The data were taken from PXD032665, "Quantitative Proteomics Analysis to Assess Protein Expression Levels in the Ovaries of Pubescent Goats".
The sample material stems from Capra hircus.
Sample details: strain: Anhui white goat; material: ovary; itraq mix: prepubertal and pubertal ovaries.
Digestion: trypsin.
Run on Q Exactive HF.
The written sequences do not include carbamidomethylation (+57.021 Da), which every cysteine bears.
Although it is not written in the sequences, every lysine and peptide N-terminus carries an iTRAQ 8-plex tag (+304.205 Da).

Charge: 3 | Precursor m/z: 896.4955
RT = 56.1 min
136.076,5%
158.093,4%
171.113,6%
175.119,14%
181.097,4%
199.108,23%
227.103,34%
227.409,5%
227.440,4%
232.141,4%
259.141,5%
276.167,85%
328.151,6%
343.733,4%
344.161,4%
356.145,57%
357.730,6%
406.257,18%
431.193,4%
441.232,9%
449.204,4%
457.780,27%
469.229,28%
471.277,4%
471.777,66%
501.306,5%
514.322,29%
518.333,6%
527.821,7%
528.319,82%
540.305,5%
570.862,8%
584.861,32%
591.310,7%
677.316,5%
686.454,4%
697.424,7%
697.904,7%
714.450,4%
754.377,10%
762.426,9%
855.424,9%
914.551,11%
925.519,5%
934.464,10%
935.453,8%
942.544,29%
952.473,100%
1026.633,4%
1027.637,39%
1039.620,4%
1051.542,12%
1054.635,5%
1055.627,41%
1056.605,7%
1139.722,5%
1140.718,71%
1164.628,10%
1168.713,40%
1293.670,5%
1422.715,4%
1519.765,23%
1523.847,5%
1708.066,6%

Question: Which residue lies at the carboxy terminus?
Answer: R, that is, arginine.

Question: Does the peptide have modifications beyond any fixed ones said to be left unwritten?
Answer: No, none.

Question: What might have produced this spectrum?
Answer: {"GRPVPMLIPEELVPTYSLDTR": "99%"}

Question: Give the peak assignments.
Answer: 136.076 imm(Y); 158.093 y1-NH3; 171.113 int(PT-CO); 175.119 y1; 181.097 int(PT-H2O); 199.108 int(PT); 227.103 int(PE); 259.141 y2-NH3; 276.167 y2; 356.145 int(PEE); 357.730 b4²⁺; 406.257 b5²⁺; 449.204 int(PTYS); 469.229 int(IPEE); 471.777 b6²⁺; 501.306 b2-NH3; 518.333 b2; 528.319 b7²⁺; 584.861 b8²⁺; 591.310 y5; 677.316 int(PTYSLD); 697.424 b4-NH3; 697.904 b10²⁺; 714.450 b4; 754.377 y6; 762.426 b11²⁺; 855.424 y7; 914.551 a6; 925.519 b6-NH3; 934.464 y8-H2O; 935.453 y8-NH3; 942.544 b6; 952.473 y8; 1027.637 a7; 1051.542 y9; 1055.627 b7; 1140.718 a8; 1164.628 y10; 1168.713 b8; 1293.670 y11; 1422.715 y12; 1519.765 y13; 1523.847 b11